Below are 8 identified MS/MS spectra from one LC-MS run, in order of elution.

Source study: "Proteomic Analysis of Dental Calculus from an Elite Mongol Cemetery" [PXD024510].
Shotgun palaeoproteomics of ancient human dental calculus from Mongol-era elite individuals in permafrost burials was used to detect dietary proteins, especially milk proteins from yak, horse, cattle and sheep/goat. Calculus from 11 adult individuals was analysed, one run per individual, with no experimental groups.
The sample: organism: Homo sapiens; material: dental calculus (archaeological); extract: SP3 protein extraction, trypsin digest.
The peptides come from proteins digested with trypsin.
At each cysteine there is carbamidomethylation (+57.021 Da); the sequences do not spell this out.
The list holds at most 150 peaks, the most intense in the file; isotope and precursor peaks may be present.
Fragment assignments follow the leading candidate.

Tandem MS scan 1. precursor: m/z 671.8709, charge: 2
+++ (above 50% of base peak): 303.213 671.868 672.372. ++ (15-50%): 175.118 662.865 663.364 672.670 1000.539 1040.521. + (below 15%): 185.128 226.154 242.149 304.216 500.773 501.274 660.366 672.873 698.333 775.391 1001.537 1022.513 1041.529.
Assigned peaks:
- 175.118: y(1) +R
- 303.213: y(2) +K
- 660.366: y(5) +EID
- 775.391: y(6) +D
- 1000.539: y(8) +PK
- 500.773: y(8)^2
- 185.128: b(2) +IA
- 242.149: b(3) +G
- 1040.521: b(10)
- 1022.513: b(10)-18
- 662.865: parent-18^2
- 671.868: parent^2
- 226.154: int PK
- 698.333: int PKDEID
- 304.216: y(2) isotope
- 501.274: y(8)^2 isotope
- 663.364: parent-18^2 isotope
- 672.372: parent^2 isotope
- 672.873: parent^2 2nd isotope
- 1001.537: y(8) isotope
- 1041.529: b(10) isotope
Sequence: IAGTPKDEIDKR
Match confidence: confident, 99%

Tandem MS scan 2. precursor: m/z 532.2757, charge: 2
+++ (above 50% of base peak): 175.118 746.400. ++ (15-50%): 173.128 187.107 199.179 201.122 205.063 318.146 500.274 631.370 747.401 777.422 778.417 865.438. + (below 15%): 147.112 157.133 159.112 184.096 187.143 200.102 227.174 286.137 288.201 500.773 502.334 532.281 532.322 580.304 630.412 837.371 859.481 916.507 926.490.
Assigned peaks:
- 175.118: y(1) +R
- 288.201: y(2) +L
- 502.334: y(4) +TI
- 631.370: y(5) +E
- 746.400: y(6) +D
- 859.481: y(7) +I
- 916.507: y(8) +G
- 205.063: b(2) +M(+15.99)G
- 318.146: b(3) +I
- 500.274: parent-64^2
- 199.179: int IL-28
- 227.174: int IL
- 286.137: int GID
- 500.773: parent-64^2 isotope
- 747.401: y(6) isotope
Sequence: M(+15.99)GIDETILR
Match confidence: confident, 99%

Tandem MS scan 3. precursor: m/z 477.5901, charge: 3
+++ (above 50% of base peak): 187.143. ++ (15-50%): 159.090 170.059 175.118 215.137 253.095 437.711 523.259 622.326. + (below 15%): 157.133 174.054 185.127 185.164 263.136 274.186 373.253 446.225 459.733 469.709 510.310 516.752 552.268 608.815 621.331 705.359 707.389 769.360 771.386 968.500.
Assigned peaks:
- 175.118: y(1) +R
- 274.186: y(2) +V
- 373.253: y(3) +V
- 510.310: y(4) +H
- 771.386: y(6) +NM(+15.99)
- 459.733: y(7)^2 +F
- 516.752: y(8)^2 +N
- 552.268: y(9)^2 +A
- 608.815: y(10)^2 +L
- 215.137: b(2) +TI
- 707.389: y(6)-64
- 968.500: y(8)-64
- 187.143: a(2)
- 157.133: int LA-28
- 185.127: int LA
Sequence: TILANFNM(+15.99)HVVR
Match confidence: confident, 99%

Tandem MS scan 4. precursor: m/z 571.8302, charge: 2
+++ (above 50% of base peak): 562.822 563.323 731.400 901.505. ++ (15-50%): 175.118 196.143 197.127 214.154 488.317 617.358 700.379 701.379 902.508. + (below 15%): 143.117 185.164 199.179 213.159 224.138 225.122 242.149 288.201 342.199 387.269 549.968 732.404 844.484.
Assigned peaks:
- 175.118: y(1) +R
- 288.201: y(2) +L
- 387.269: y(3) +V
- 488.317: y(4) +T
- 617.358: y(5) +E
- 731.400: y(6) +N
- 844.484: y(7) +L
- 901.505: y(8) +G
- 242.149: b(2) +QL
- 224.138: b(2)-18
- 225.122: b(2)-17
- 214.154: a(2)
- 562.822: parent-18^2
- 185.164: int VL-28
- 213.159: int VL
- 563.323: parent-18^2 isotope
- 732.404: y(6) isotope
- 902.508: y(8) isotope
Sequence: QLGLNETVLR
Match confidence: confident, 99%

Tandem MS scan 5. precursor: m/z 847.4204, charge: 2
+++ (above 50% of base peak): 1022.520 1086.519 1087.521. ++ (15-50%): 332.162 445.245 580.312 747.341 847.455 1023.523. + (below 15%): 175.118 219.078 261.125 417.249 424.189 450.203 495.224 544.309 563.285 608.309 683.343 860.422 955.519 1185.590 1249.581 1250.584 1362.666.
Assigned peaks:
- 175.118: y(1) +R
- 747.341: y(6)
- 860.422: y(7) +I
- 1086.519: y(9) +PE
- 1249.581: y(10) +Y
- 1362.666: y(11) +L
- 332.162: b(3) +LAM(+15.99)
- 445.245: b(4) +L
- 608.309: b(5) +Y
- 683.343: y(6)-64
- 1022.520: y(9)-64
- 1185.590: y(10)-64
- 544.309: b(5)-64
- 417.249: a(4)
- 580.312: a(5)
- 219.078: int AM(+15.99)
- 261.125: int M(+15.99)L
- 424.189: int M(+15.99)LY
- 495.224: int AM(+15.99)LY
- 1023.523: y(9)-64 isotope
- 1087.521: y(9) isotope
- 1250.584: y(10) isotope
Sequence: LAM(+15.99)LYPEIPEM(+15.99)QAR
Match confidence: fairly confident, 90%

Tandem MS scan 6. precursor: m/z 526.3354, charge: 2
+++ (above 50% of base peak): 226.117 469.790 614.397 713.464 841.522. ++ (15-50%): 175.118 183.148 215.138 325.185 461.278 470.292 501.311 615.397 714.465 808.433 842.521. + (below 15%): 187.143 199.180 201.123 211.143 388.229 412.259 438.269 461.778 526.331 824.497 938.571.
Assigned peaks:
- 175.118: y(1) +R
- 388.229: y(3) +NV
- 501.311: y(4) +I
- 614.397: y(5) +I
- 713.464: y(6) +V
- 841.522: y(7) +Q
- 938.571: y(8) +P
- 469.790: y(8)^2
- 211.143: b(2) +LP
- 438.269: b(4) +QV
- 824.497: y(7)-17
- 461.278: y(8)-17^2
- 183.148: a(2)
- 526.331: parent^2
- 226.117: int PQ
- 325.185: int PQV
- 461.778: y(8)-17^2 isotope
- 470.292: y(8)^2 isotope
- 615.397: y(5) isotope
- 714.465: y(6) isotope
- 842.521: y(7) isotope
Sequence: LPQVIINVR
Match confidence: confident, 99%

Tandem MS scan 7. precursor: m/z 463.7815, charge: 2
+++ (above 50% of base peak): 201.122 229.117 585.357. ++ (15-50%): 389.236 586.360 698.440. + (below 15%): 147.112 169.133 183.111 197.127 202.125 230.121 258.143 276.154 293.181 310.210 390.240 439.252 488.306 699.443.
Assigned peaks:
- 147.112: y(1) +K
- 276.154: y(2) +E
- 389.236: y(3) +L
- 488.306: y(4) +V
- 585.357: y(5) +P
- 293.181: y(5)^2
- 698.440: y(6) +L
- 229.117: b(2) +DL
- 439.252: b(4) +LP
- 258.143: y(2)-18
- 201.122: a(2)
- 169.133: int PV-28
- 197.127: int PV
- 310.210: int LPV
- 202.125: a(2) isotope
- 230.121: b(2) isotope
- 390.240: y(3) isotope
- 586.360: y(5) isotope
- 699.443: y(6) isotope
Sequence: DLLPVLEK
Match confidence: confident, 99%

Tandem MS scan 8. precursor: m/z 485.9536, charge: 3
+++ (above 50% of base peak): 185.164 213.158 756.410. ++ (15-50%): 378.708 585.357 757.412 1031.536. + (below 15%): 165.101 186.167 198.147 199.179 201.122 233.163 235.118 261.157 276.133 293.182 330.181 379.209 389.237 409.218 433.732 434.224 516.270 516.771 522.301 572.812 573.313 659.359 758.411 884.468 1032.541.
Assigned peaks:
- 409.218: y(3) +FSR
- 522.301: y(4) +L
- 659.359: y(5) +H
- 330.181: y(5)^2
- 756.410: y(6) +P
- 378.708: y(6)^2
- 884.468: y(7) +Q
- 1031.536: y(8) +F
- 516.270: y(8)^2
- 433.732: y(7)-18^2
- 434.224: y(7)-17^2
- 199.179: a(2)
- 185.164: int LV-28
- 213.158: int LV
- 233.163: int LF-28
- 235.118: int PH
- 261.157: int LF
- 276.133: int FQ
- 186.167: int LV-28 isotope
- 379.209: y(6)^2 isotope
- 516.771: y(8)^2 isotope
- 757.412: y(6) isotope
- 758.411: y(6) 2nd isotope
- 1032.541: y(8) isotope
Sequence: ILVVFQPHLFSR
Match confidence: confident, 98%